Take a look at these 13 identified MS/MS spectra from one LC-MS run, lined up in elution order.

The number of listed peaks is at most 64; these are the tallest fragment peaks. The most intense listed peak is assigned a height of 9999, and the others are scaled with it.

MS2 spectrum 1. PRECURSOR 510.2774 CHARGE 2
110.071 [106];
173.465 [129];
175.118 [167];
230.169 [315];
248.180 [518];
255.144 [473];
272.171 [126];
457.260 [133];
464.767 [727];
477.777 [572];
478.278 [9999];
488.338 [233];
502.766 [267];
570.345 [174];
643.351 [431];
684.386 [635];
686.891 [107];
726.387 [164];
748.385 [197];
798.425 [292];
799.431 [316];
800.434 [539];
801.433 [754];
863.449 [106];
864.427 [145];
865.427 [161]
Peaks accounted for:
175.118: y1
230.169: intact tag
255.144: y2-NH3
272.171: y2
457.260: b3-CH4SO
478.278: prec-CH4SO²⁺
570.345: b4-CH4SO
643.351: y6
684.386: b5-CH4SO
748.385: b5
Peptide candidates:
1. [TMT6plex]-M[Oxidation]GSINPR, 0.90
Mass error: -2.9 ppm; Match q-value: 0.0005; Neutral mass: 1018.540 Da

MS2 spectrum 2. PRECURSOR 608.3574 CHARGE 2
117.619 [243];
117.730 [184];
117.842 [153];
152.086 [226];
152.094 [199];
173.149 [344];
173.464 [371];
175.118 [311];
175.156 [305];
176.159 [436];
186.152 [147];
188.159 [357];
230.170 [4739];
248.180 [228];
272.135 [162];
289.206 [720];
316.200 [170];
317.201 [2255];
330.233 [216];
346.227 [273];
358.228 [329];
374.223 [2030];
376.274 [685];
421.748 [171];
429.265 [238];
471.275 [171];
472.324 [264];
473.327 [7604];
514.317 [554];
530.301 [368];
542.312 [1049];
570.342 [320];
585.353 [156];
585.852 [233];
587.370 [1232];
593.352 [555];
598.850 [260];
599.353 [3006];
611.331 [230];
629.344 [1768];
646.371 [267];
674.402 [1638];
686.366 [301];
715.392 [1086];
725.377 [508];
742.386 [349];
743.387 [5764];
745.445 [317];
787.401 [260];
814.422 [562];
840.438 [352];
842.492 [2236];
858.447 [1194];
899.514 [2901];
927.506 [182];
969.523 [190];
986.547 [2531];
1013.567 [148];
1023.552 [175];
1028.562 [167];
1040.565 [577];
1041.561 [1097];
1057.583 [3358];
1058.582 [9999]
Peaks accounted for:
230.170: intact tag
289.206: a1
317.201: b1
346.227: a2
374.223: b2
376.274: y1
421.748: y6²⁺
471.275: b3
473.327: y2
514.317: a4
542.312: b4
570.342: y3-NH3
587.370: y3
599.353: prec-H2O²⁺
611.331: b5-H2O
629.344: b5
674.402: y4
715.392: a6
725.377: b6-H2O
743.387: b6
745.445: y5
840.438: b7
842.492: y6
899.514: y7
Peptide candidates:
1. [TMT6plex]-SGPASNPK[TMT6plex], 0.99
Mass error: -1.8 ppm; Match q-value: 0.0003; Neutral mass: 1214.700 Da
Probable co-eluting peptide: [TMT6plex]-QAAGEGAINR, charge 2, m/z 608.33; its peaks: y1 175.118, b2 429.265, y5 530.301, b5 686.366, y8 787.401, b7 814.422, y9 858.447, b8 927.506

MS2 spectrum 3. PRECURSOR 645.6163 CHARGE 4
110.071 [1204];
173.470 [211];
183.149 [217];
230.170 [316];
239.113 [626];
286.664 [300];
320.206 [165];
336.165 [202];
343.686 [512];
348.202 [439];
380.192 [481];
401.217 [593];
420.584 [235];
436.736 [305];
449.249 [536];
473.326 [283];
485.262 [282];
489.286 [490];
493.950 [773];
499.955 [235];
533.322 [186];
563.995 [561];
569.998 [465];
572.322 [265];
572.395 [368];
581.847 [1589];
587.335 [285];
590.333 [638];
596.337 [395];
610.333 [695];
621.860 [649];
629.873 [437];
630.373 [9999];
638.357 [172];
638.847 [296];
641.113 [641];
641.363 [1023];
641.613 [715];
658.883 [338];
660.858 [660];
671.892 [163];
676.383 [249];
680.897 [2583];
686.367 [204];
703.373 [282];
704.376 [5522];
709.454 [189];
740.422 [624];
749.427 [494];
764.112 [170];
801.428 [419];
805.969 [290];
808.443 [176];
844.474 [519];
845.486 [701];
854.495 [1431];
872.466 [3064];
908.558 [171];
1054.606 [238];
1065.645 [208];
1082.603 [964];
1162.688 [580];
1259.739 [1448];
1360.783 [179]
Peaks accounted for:
110.071: imm H
230.170: intact tag
239.113: internal HT
336.165: internal HTP
348.202: internal PLH
380.192: internal NPAP
420.584: y10³⁺
449.249: internal PLHT
473.326: y2
489.286: b3
499.955: y12³⁺
533.322: y8²⁺
569.998: y14³⁺
572.322: b4-H2O
581.847: y9²⁺
590.333: b4
610.333: b10²⁺
621.860: y10-NH3²⁺
630.373: y10²⁺
641.113: prec-H2O⁴⁺
641.363: prec-NH3⁴⁺
641.613: prec-NH3⁴⁺ isotope
660.858: b11²⁺
671.892: y11-H2O²⁺
676.383: a5
680.897: y11²⁺
686.367: b5-H2O
704.376: b5
709.454: y4-NH3
740.422: y12-H2O²⁺
749.427: y12²⁺
801.428: b6
805.969: y13²⁺
844.474: a7
845.486: y14-H2O²⁺
854.495: y14²⁺
872.466: b7
1054.606: a9
1082.603: b9
1162.688: y9
1259.739: y10
1360.783: y11
Peptide candidates:
1. [TMT6plex]-TSATNPAPLHTPPGPNAPRPK[TMT6plex], 0.99
Mass error: -1.0 ppm; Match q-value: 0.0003; Neutral mass: 2578.436 Da

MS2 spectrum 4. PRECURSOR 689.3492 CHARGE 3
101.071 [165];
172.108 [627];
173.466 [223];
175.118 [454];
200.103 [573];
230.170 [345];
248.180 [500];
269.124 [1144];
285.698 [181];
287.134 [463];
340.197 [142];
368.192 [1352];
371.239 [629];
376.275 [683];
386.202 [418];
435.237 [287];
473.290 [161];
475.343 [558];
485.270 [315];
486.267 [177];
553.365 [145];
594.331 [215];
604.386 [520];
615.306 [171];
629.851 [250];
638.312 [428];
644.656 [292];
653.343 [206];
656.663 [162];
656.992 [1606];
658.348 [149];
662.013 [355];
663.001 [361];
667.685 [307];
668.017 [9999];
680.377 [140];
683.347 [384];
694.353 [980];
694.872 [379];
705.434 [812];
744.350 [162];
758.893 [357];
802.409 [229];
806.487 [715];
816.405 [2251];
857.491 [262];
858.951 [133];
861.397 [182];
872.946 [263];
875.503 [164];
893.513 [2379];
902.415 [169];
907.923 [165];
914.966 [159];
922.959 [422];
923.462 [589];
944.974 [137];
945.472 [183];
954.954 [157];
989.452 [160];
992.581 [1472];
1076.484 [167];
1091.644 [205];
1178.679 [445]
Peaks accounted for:
175.118: y1
230.170: intact tag
285.698: b3²⁺
371.239: y3-CH4SO
435.237: y3
486.267: y4-CH4SO
553.365: b3-NH3
594.331: b10²⁺
615.306: y5-CH4SO
629.851: b11²⁺
668.017: prec-CH4SO³⁺
683.347: prec-H2O³⁺
744.350: y6-CH4SO
758.893: b13²⁺
816.405: b14²⁺
872.946: b15²⁺
902.415: y8-CH4SO
989.452: y9-CH4SO
1076.484: y10-CH4SO
Peptide candidates:
1. [TMT6plex]-AIRPSATSSSAEEDLM[Oxidation]R, 0.90
Mass error: -2.7 ppm; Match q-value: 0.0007; Neutral mass: 2065.026 Da

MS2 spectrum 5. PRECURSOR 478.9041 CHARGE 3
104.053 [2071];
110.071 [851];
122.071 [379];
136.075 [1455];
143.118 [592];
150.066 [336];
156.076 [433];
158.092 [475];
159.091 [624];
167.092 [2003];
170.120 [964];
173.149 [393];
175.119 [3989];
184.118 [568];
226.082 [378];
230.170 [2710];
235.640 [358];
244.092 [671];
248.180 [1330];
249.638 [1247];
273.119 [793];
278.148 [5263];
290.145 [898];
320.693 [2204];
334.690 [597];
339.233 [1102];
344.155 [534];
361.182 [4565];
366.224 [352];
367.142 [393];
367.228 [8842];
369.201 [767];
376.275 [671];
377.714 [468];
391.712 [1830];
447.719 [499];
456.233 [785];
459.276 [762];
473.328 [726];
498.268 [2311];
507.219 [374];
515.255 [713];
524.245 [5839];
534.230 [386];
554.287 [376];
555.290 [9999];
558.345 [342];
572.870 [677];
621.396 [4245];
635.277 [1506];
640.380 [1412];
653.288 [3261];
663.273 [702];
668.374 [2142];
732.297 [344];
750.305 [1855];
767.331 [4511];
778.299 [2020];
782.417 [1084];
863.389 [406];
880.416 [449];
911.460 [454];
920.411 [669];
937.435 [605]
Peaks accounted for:
104.053: imm M
110.071: imm H
136.075: imm Y
158.092: y1-NH3
175.119: y1
184.118: b1²⁺
226.082: internal NE-H2O
230.170: intact tag
244.092: internal NE
249.638: b2²⁺
273.119: y2-NH3
278.148: b3²⁺
290.145: y2
334.690: b4²⁺
339.233: a1
344.155: y3-NH3
361.182: y3
367.228: b1
391.712: b5²⁺
447.719: b6-NH3²⁺
456.233: b6²⁺
498.268: b2
507.219: y4-NH3
524.245: y4
555.290: b3
635.277: y5-H2O
640.380: a4
653.288: y5
668.374: b4
750.305: y6-NH3
767.331: y6
782.417: b5
863.389: y7-NH3
880.416: y7
911.460: b6
920.411: y8-NH3
937.435: y8
Peptide candidates:
1. [TMT6plex]-HMGLNEYADR, 0.99
Mass error: -1.4 ppm; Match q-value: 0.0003; Neutral mass: 1433.690 Da

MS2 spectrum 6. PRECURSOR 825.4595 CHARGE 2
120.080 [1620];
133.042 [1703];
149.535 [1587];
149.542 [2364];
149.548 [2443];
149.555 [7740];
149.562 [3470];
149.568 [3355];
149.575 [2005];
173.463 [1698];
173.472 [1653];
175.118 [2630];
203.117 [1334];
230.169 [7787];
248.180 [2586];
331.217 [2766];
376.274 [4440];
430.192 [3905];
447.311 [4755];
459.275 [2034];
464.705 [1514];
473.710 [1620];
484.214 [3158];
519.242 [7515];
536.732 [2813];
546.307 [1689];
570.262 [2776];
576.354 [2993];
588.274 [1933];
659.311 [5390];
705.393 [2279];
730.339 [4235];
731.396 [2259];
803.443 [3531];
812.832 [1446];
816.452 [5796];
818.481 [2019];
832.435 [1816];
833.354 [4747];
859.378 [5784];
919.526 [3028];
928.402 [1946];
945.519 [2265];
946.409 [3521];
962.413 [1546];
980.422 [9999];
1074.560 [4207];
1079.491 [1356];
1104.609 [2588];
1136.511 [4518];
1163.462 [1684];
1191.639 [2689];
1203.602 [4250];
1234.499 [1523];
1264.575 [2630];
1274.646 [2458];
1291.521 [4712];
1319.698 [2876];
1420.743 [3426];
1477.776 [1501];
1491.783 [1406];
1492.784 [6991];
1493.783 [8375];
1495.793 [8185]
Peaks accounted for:
230.169: intact tag
331.217: b1
376.274: y1
447.311: y2
459.275: b3
546.307: b4
576.354: y3
705.393: y4
816.452: prec-H2O²⁺
818.481: y5
832.435: b7
919.526: y6
945.519: b8
1074.560: b9
1104.609: y8
1191.639: y9
1203.602: b10
1274.646: b11
1319.698: y11
Peptide candidates:
1. [TMT6plex]-TGASGQTLEEAK[TMT6plex], 0.99
Mass error: +0.4 ppm; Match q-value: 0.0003; Neutral mass: 1648.904 Da

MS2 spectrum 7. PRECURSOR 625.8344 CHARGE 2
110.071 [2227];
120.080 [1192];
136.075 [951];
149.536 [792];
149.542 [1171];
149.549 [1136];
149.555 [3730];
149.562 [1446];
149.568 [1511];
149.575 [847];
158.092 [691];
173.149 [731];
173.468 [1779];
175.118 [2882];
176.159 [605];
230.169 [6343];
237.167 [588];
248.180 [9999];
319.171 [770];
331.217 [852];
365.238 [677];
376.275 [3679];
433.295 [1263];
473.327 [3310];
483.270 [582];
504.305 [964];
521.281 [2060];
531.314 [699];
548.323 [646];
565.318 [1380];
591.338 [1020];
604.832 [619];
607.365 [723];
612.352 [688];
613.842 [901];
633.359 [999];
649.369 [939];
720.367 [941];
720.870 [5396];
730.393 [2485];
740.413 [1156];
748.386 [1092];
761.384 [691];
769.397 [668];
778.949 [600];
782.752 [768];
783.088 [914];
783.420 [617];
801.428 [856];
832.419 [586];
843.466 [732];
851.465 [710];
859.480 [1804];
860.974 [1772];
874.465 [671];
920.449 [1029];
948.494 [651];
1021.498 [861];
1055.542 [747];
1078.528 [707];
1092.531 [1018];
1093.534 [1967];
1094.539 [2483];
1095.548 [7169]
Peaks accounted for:
120.080: imm F
158.092: y1-NH3
175.118: y1
230.169: intact tag
331.217: b1
521.281: y4
730.393: b6
783.420: b7-H2O
801.428: b7
920.449: y9
948.494: b8
Peptide candidates:
1. [TMT6plex]-TGGLGDAFQR, 0.90
Mass error: -6.0 ppm; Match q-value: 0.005; Neutral mass: 1249.654 Da

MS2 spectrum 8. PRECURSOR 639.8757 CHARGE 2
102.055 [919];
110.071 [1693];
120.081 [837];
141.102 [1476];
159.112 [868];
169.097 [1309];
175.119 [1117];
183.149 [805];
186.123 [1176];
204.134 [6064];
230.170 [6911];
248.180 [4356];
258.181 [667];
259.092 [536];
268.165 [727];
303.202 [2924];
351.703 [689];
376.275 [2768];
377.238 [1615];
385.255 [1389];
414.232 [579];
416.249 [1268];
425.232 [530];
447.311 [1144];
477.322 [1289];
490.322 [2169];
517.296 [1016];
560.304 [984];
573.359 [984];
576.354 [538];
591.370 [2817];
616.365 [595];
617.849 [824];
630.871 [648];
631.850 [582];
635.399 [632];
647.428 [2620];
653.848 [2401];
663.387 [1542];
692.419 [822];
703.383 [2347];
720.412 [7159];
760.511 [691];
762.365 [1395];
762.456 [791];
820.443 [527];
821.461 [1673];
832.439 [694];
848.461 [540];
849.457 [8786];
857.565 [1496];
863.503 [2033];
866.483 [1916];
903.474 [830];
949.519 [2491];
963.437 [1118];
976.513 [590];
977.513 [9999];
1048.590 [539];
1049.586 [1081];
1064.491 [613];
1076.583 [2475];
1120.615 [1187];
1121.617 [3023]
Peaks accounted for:
102.055: imm E
230.170: intact tag
376.275: y1
416.249: b1
447.311: y2
517.296: b2
576.354: y3
616.365: b3
630.871: prec-H2O²⁺
663.387: y4
762.456: y5
832.439: b5
863.503: y6
903.474: b6
Peptide candidates:
1. [TMT6plex]-WTVSEAK[TMT6plex], 0.90
Mass error: -1.3 ppm; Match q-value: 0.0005; Neutral mass: 1277.737 Da

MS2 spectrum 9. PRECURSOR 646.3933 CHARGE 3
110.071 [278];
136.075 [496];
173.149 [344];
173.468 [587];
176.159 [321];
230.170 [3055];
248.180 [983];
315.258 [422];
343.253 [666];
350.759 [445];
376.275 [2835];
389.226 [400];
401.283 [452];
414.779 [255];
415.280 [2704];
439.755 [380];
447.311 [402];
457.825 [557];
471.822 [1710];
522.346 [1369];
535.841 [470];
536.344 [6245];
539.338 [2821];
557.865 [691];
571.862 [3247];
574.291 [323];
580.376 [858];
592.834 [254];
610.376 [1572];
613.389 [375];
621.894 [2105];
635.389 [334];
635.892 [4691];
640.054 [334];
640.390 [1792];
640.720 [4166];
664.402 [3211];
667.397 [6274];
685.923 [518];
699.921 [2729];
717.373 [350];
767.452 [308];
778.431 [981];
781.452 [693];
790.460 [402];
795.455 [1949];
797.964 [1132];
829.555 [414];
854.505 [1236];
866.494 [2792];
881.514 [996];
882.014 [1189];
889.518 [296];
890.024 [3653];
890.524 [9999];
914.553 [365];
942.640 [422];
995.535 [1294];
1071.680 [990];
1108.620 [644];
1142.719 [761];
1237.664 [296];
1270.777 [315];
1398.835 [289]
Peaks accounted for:
136.075: imm Y
230.170: intact tag
315.258: a1
343.253: b1
350.759: b2²⁺
376.275: y1
415.280: b3²⁺
471.822: b4²⁺
536.344: b5²⁺
539.338: y2
571.862: b6²⁺
610.376: y3
635.892: b7²⁺
640.390: prec-H2O³⁺
640.720: prec-NH3³⁺
664.402: b8²⁺
667.397: y4
699.921: b9²⁺
778.431: y5-NH3
781.452: b10²⁺
795.455: y5
797.964: y10²⁺
829.555: b3
866.494: y6
942.640: b4
995.535: y7
1071.680: b5
1108.620: y8
1142.719: b6
1237.664: y9
1270.777: b7
1398.835: b9
Peptide candidates:
1. [TMT6plex]-LK[TMT6plex]ELEAQGAYK[TMT6plex], 0.99
Mass error: -1.1 ppm; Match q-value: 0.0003; Neutral mass: 1936.158 Da

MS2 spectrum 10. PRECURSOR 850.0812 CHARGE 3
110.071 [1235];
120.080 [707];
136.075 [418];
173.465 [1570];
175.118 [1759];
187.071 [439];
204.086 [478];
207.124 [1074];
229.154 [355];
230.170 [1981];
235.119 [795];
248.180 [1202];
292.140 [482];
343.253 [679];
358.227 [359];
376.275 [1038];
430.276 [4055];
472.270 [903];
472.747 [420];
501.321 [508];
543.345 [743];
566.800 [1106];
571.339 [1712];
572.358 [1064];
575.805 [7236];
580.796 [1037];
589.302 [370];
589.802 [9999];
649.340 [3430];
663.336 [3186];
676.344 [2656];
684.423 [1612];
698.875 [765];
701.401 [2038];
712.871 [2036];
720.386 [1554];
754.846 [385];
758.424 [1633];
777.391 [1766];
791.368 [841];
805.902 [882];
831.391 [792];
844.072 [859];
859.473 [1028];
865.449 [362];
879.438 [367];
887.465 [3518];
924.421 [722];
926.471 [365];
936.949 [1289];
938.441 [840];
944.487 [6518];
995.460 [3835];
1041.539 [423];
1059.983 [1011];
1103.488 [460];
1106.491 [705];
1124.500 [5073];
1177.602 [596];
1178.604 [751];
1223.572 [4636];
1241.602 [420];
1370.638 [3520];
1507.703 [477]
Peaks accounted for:
110.071: imm H
120.080: imm F
175.118: y1
187.071: internal EG
207.124: internal PH-CO
230.170: intact tag
235.119: internal PH
292.140: internal GPH
343.253: b1
430.276: y4
501.321: b3
572.358: b4
580.796: b10-H2O²⁺
589.802: b10²⁺
663.336: b11²⁺
676.344: y6
701.401: b5
712.871: b12²⁺
758.424: b6
777.391: b13²⁺
791.368: y7
805.902: b14²⁺
831.391: y15²⁺
844.072: prec-H2O³⁺
859.473: a7
879.438: b15²⁺
887.465: b7
924.421: y17²⁺
926.471: b8-H2O
936.949: b16²⁺
938.441: y8
944.487: b8
995.460: y9
1041.539: b9
1059.983: b18²⁺
1103.488: y21²⁺
1106.491: y10-H2O
1124.500: y10
1178.604: b10
1223.572: y11
1370.638: y12
1507.703: y13
Peptide candidates:
1. [TMT6plex]-LGTAEGEGPHFVEGFDMDAAIR, 0.99
Mass error: -1.9 ppm; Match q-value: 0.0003; Neutral mass: 2547.222 Da

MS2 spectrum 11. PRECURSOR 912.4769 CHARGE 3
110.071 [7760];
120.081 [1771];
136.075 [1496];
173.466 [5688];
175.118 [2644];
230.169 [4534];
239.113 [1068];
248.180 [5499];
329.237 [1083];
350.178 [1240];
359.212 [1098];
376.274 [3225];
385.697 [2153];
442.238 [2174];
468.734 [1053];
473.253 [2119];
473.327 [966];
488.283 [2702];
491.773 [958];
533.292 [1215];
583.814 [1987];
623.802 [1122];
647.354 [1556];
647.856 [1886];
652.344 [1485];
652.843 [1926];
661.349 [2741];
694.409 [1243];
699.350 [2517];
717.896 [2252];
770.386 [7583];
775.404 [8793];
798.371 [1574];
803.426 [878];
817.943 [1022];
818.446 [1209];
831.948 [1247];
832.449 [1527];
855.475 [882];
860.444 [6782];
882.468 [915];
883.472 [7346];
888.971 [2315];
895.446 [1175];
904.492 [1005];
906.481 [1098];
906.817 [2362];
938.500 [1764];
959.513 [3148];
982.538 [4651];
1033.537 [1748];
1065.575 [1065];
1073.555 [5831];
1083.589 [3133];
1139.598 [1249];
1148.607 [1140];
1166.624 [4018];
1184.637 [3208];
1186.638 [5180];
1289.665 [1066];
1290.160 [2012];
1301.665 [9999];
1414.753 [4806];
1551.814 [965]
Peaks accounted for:
110.071: imm H
175.118: y1
230.169: intact tag
239.113: internal TH
359.212: b1
473.253: b2
488.283: y4
652.344: b10-H2O²⁺
652.843: b10-NH3²⁺
661.349: b10²⁺
699.350: b4
717.896: b11²⁺
770.386: b5
775.404: b12²⁺
803.426: y7
831.948: b13²⁺
832.449: b13²⁺ isotope
855.475: a6
860.444: y8
883.472: b6
888.971: b14²⁺
906.481: prec-H2O³⁺
906.817: prec-NH3³⁺
938.500: b15²⁺
959.513: y9
982.538: b7
1065.575: b8-H2O
1073.555: y10
1083.589: b8
1166.624: b9-H2O
1184.637: b9
1186.638: y11
1301.665: y12
1414.753: y13
1551.814: y14
Peptide candidates:
1. [TMT6plex]-ENPEAIVTTHIDINVGVTDEIAR, 0.90
Mass error: -9.2 ppm; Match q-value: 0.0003; Neutral mass: 2734.409 Da

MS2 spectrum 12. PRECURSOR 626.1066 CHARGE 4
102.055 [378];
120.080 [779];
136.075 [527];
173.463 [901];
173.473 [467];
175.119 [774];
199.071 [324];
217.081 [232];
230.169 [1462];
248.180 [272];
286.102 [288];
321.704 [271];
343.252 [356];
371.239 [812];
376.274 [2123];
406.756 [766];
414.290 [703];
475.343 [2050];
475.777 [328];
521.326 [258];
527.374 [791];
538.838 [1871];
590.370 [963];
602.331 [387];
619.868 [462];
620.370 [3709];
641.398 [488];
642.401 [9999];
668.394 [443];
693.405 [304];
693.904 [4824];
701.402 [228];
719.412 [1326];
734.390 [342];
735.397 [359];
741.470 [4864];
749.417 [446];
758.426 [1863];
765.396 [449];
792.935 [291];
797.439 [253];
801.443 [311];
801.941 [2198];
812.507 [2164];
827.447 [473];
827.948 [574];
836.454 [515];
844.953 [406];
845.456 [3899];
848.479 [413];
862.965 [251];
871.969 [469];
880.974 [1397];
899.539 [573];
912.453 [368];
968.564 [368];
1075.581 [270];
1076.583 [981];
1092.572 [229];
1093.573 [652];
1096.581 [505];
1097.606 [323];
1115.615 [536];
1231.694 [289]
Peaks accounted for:
102.055: imm E
120.080: imm F
136.075: imm Y
199.071: internal SE-H2O
217.081: internal SE
230.169: intact tag
343.252: b1
376.274: y1
414.290: b2
475.343: y2
521.326: internal YK[TMT6plex]
527.374: b3
538.838: y5²⁺
590.370: y3
602.331: internal K[TMT6plex]ED
620.370: y6²⁺
642.401: b4
668.394: internal FYK[TMT6plex]
693.904: y7²⁺
701.402: y4-H2O
719.412: y4
741.470: b5
749.417: y8-H2O²⁺
758.426: y8²⁺
765.396: internal YK[TMT6plex]ED
792.935: y9-H2O²⁺
797.439: internal EFYK[TMT6plex]
801.941: y9²⁺
812.507: b6
836.454: y10-H2O²⁺
845.456: y10²⁺
871.969: y11-H2O²⁺
880.974: y11²⁺
899.539: b7
968.564: b8-H2O
1097.606: b9-H2O
1115.615: b9
Peptide candidates:
1. [TMT6plex]-IALDVASSEFYK[TMT6plex]EDVK[TMT6plex], 0.99
Mass error: -2.4 ppm; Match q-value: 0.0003; Neutral mass: 2500.397 Da

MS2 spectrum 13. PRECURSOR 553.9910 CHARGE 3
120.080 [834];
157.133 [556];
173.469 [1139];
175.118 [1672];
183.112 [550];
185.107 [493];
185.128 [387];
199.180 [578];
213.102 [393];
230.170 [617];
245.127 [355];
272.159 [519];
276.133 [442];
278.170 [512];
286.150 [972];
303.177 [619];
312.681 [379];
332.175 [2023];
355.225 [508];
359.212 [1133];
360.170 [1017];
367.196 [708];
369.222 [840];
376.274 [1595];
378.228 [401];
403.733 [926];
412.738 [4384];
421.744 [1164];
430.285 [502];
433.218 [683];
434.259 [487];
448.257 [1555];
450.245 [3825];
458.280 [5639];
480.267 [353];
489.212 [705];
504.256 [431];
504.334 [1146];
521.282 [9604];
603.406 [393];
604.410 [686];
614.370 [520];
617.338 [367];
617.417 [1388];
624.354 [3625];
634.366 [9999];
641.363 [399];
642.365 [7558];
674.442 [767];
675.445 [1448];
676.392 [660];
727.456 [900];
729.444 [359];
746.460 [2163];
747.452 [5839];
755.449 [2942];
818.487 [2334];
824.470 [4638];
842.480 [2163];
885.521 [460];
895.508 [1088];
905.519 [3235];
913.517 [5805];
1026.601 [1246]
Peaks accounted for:
120.080: imm F
157.133: internal AL-CO
175.118: y1
185.128: internal AL
230.170: intact tag
272.159: internal LSA
276.133: internal FQ
286.150: y2-NH3
303.177: y2
359.212: b1
430.285: a2
433.218: y3-NH3
450.245: y3
458.280: b2
504.256: y4-NH3
521.282: y4
614.370: a4
617.338: y5-NH3
624.354: b4-H2O
634.366: y5
642.365: b4
727.456: a5
747.452: y6
755.449: b5
818.487: y7
824.470: b6-H2O
842.480: b6
885.521: a7
895.508: b7-H2O
905.519: y8
913.517: b7
1026.601: b8
Peptide candidates:
1. [TMT6plex]-EVPSLSALLAFQR, 0.99
Mass error: -2.8 ppm; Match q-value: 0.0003; Neutral mass: 1658.951 Da

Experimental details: Organism of origin: Thermochaetoides thermophila. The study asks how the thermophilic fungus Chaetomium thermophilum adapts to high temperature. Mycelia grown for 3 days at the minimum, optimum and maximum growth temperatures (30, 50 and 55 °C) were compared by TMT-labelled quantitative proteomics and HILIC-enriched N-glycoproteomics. Sample details: strain: CGMCC 3.17990; material: mycelium; medium: CCM medium; time: 3 days growth; temperature: 30, 50 and 55 °C mixed in one TMT set; fraction: 8. Proteolysis: trypsin. The peptide ions were fragmented by HCD; the mass spectrometer was Q Exactive Plus.